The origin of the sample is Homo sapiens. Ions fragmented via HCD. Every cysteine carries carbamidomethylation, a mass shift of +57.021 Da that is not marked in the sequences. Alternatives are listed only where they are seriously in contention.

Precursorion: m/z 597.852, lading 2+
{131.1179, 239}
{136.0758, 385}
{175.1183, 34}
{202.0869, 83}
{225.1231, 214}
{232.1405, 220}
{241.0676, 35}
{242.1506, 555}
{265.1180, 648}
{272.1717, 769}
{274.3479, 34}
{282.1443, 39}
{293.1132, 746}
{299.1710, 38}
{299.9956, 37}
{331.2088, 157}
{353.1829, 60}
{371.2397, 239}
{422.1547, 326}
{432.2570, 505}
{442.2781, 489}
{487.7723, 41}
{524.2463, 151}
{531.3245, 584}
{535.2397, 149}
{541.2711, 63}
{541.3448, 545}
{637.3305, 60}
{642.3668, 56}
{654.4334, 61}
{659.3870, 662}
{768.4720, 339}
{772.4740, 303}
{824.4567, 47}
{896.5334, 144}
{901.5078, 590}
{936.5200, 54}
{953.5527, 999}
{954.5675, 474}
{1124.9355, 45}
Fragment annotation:
mz,ion
175.12,y1
225.12,b2-NH3
242.15,b2
272.17,y2
282.14,b3-NH3
299.17,b3
371.24,y3
442.28,y4
524.25,b5-NH3
541.27,b5
541.34,y5
637.33,b6-NH3
654.43,y6
768.47,y7
824.46,b8
896.53,y8
936.52,y9-NH3
953.55,y9
Best hit: LQGQNLVAVPR
Match probability: 99%
Mods: none
Molecular formula: C52H91N17O15
Calculated monoisotopic mass: 1193.6881 Da
Share of listed intensity explained: 43%
Backbone bonds with an ion: 9 of 10
Taxon: Homo sapiens
Precursor neutral mass: 1193.689 Da
Residues whose order the peaks leave open: L1-Q2